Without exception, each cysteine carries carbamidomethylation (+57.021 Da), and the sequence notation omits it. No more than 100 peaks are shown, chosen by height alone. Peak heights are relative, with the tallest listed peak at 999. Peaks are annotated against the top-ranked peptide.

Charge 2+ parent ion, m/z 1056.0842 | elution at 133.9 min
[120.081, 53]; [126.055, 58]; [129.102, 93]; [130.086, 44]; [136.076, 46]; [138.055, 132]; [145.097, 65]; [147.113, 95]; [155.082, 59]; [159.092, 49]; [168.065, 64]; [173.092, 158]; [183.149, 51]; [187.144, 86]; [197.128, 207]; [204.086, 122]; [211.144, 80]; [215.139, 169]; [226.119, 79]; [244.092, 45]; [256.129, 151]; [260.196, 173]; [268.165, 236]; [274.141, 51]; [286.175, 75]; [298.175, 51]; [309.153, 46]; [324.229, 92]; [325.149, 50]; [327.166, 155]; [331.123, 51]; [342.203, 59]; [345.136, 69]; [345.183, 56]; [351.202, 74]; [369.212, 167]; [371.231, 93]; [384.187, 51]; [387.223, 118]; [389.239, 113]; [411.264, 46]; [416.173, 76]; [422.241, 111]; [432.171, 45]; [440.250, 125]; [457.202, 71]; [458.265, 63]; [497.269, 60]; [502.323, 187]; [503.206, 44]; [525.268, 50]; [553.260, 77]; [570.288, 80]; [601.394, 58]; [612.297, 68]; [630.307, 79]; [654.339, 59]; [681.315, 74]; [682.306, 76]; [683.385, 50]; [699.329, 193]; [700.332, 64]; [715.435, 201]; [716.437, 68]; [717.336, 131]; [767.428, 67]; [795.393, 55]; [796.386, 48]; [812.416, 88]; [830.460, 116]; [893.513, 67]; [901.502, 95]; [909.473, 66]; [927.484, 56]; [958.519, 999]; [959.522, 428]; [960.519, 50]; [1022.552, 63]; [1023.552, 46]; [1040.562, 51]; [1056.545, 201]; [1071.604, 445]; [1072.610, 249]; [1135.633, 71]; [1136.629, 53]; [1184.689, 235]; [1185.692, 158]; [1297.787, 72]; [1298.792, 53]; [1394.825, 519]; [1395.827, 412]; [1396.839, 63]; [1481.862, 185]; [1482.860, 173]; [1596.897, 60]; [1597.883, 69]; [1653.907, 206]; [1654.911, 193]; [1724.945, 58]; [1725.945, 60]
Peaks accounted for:
147.11 → y_1 +K
260.20 → y_2 +L
389.24 → y_3 +E
502.32 → y_4 +L
601.39 → y_5 +V
715.44 → y_6 +N
830.46 → y_7 +D
901.50 → y_8 +A
958.52 → y_9 +G
1071.60 → y_10 +I
1184.69 → y_11 +L
1297.79 → y_12 +L
1394.83 → y_13 +P
1481.86 → y_14 +S
1596.90 → y_15 +D
1653.91 → y_16 +G
1724.95 → y_17 +A
215.14 → b_2 +LT
286.18 → b_3 +A
387.22 → b_4 +T
458.27 → b_5 +A
630.31 → b_7 +GD
717.34 → b_8 +S
927.48 → b_10 +PL
1040.56 → b_11 +L
129.10 → y_1-H2O
130.09 → y_1-NH3
371.23 → y_3-H2O
197.13 → b_2-H2O
268.17 → b_3-H2O
369.21 → b_4-H2O
440.25 → b_5-H2O
497.27 → b_6-H2O
612.30 → b_7-H2O
699.33 → b_8-H2O
796.39 → b_9-H2O
909.47 → b_10-H2O
1022.55 → b_11-H2O
1135.63 → b_12-H2O
187.14 → a_2
145.10 → TA-CO internal
155.08 → TA-H2O internal
173.09 → TA internal
183.15 → PL-CO internal
211.14 → PL internal
244.09 → AGD internal
256.13 → TAT-H2O internal
274.14 → TAT internal
298.18 → SPL internal
324.23 → PLL internal
331.12 → AGDS internal
342.20 → VLE internal
700.33 → b_8-H2O M+1
716.44 → y_6 M+1
959.52 → y_9 M+1
960.52 → y_9 M+2
1023.55 → b_11-H2O M+1
1072.61 → y_10 M+1
1136.63 → b_12-H2O M+1
1185.69 → y_11 M+1
1298.79 → y_12 M+1
1395.83 → y_13 M+1
1396.84 → y_13 M+2
1482.86 → y_14 M+1
1654.91 → y_16 M+1
1725.95 → y_17 M+1
Top hit: LTATAGDSPLLIGADNVLELK
Confidence: near certain
Formula: C93H159N23O32; Intensity explained: 79%; Backbone bonds with an ion: 19 of 20; Neutral mass: 2110.154 Da; Residues whose order the peaks leave open: L1-T2

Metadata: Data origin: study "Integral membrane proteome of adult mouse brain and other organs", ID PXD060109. Organism: Mus musculus. Experimental condition: genotype: wild type; material: spleen; extract: integral membrane fraction (carbonate-extracted); time: adult. The enzyme used for digestion was trypsin.